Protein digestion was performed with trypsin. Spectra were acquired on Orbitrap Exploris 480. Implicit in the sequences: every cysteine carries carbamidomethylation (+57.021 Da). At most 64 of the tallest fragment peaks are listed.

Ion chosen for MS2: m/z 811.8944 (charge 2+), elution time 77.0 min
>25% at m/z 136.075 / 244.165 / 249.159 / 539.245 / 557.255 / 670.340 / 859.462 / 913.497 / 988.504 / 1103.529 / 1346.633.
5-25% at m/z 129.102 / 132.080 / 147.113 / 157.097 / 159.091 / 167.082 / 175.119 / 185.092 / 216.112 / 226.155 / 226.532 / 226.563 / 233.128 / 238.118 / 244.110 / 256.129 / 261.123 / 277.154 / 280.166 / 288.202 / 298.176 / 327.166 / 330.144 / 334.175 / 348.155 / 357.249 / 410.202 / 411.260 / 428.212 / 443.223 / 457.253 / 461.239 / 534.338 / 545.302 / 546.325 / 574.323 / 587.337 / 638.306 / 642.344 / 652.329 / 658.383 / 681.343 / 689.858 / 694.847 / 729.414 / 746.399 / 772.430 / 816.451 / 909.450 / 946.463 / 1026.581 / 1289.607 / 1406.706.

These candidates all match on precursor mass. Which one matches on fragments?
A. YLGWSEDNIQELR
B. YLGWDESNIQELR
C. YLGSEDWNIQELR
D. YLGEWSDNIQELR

It is B, YLGWDESNIQELR. Matched b and y ions stand at 10 for A, 12 for B, 9 for C and 9 for D.

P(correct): 0.99
Identified fragments: 136.075: imm(Y) | 1346.633: y11 | 249.159: a2 | 1103.529: y9 | 988.504: y8 | 859.462: y7 | 277.154: b2 | 159.091: imm(W) | 334.175: b3 | 545.302: y4 | 1289.607: y10 | 288.202: y2 | 658.383: y5 | 175.119: y1 | 244.110: int(GW) | 216.112: int(GW-CO) | 772.430: y6 | 443.223: int(SNIQ)
Likely interfering peptide: YPSLLGM(+15.99)NKDGTLIPSAATEIPK (3+), giving 147.113: y1 | 244.165: y2 | 261.123: b2 | 348.155: b3 | 357.249: y3 | 461.239: b4 | 574.323: b5 | 587.337: y5 | 729.414: y7 | 913.497: y9 | 1026.581: y10